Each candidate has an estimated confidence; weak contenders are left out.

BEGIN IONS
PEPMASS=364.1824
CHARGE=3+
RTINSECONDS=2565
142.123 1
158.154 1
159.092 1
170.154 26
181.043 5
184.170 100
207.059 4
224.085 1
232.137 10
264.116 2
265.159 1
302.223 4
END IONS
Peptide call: AKWDAWDAK
Estimated confidence: 60%
Next best: other, probability 40%
Neutral mass: 1089.525 Da
Peak assignments: imm W (159.092)

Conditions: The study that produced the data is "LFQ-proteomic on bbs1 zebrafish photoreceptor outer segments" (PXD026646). The sample is from Danio rerio. Recorded for this sample: material: photoreceptor outer segments (retina); genotype: bbs1 knockout; time: adult, 5 months; extract: sucrose gradient enriched outer segments. Protease: trypsin. Mass spectrometer: Q Exactive HF. Fragmentation method: HCD.